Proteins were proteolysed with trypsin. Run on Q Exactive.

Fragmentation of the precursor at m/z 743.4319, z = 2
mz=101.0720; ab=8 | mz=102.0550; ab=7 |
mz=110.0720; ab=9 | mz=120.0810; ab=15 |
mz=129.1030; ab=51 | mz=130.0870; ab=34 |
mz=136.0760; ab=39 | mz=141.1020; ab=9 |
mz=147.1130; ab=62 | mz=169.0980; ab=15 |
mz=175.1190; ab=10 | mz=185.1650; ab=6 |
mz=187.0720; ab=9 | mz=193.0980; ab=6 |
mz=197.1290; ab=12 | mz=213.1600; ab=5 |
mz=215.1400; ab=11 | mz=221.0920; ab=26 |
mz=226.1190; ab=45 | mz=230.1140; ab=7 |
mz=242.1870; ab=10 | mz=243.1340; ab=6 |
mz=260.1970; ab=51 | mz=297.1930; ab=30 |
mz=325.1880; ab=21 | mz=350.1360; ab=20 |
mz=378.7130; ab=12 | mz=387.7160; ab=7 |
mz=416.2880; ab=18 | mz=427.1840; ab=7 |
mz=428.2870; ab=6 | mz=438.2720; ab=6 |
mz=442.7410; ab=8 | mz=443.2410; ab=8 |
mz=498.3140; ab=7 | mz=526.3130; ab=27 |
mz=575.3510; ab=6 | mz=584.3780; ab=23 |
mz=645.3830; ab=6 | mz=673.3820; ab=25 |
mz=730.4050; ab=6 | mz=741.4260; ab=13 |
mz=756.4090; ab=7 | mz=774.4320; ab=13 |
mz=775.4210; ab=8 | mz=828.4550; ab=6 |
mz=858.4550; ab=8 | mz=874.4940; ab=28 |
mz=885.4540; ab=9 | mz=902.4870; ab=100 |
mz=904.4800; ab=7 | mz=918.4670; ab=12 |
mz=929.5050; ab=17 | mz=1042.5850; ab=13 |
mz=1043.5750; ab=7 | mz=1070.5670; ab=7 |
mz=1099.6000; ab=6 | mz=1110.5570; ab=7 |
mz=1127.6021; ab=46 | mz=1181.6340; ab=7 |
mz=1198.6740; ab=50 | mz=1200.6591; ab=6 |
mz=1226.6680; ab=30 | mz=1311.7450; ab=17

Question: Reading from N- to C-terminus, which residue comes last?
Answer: K, lysine.

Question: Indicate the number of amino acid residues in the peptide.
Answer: It contains 14 residues.

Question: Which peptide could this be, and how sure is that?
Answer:
#1 RGQAIFTQPAGVIK [99%]

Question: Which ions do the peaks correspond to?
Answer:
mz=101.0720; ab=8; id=imm(Q) | mz=102.0550; ab=7; id=? |
mz=110.0720; ab=9; id=? | mz=120.0810; ab=15; id=imm(F) |
mz=129.1030; ab=51; id=y1-H2O | mz=130.0870; ab=34; id=y1-NH3 |
mz=136.0760; ab=39; id=? | mz=141.1020; ab=9; id=internal PA-CO |
mz=147.1130; ab=62; id=y1 | mz=169.0980; ab=15; id=internal PA |
mz=175.1190; ab=10; id=? | mz=185.1650; ab=6; id=internal VI-CO |
mz=187.0720; ab=9; id=? | mz=193.0980; ab=6; id=? |
mz=197.1290; ab=12; id=? | mz=213.1600; ab=5; id=internal VI |
mz=215.1400; ab=11; id=? | mz=221.0920; ab=26; id=? |
mz=226.1190; ab=45; id=internal QP | mz=230.1140; ab=7; id=internal TQ |
mz=242.1870; ab=10; id=y2-H2O | mz=243.1340; ab=6; id=? |
mz=260.1970; ab=51; id=y2 | mz=297.1930; ab=30; id=? |
mz=325.1880; ab=21; id=internal PAGV | mz=350.1360; ab=20; id=? |
mz=378.7130; ab=12; id=b7-H2O(2+) | mz=387.7160; ab=7; id=b7(2+) |
mz=416.2880; ab=18; id=y4 | mz=427.1840; ab=7; id=? |
mz=428.2870; ab=6; id=? | mz=438.2720; ab=6; id=internal PAGVI |
mz=442.7410; ab=8; id=b8-H2O(2+) | mz=443.2410; ab=8; id=b8-NH3(2+) |
mz=498.3140; ab=7; id=a5 | mz=526.3130; ab=27; id=b5 |
mz=575.3510; ab=6; id=? | mz=584.3780; ab=23; id=y6 |
mz=645.3830; ab=6; id=a6 | mz=673.3820; ab=25; id=b6 |
mz=730.4050; ab=6; id=? | mz=741.4260; ab=13; id=? |
mz=756.4090; ab=7; id=b7-H2O | mz=774.4320; ab=13; id=b7 |
mz=775.4210; ab=8; id=? | mz=828.4550; ab=6; id=? |
mz=858.4550; ab=8; id=? | mz=874.4940; ab=28; id=a8 |
mz=885.4540; ab=9; id=b8-NH3 | mz=902.4870; ab=100; id=b8 |
mz=904.4800; ab=7; id=? | mz=918.4670; ab=12; id=? |
mz=929.5050; ab=17; id=? | mz=1042.5850; ab=13; id=a10 |
mz=1043.5750; ab=7; id=? | mz=1070.5670; ab=7; id=b10 |
mz=1099.6000; ab=6; id=a11 | mz=1110.5570; ab=7; id=b11-NH3 |
mz=1127.6021; ab=46; id=b11 | mz=1181.6340; ab=7; id=? |
mz=1198.6740; ab=50; id=a12 | mz=1200.6591; ab=6; id=? |
mz=1226.6680; ab=30; id=b12 | mz=1311.7450; ab=17; id=y13-H2O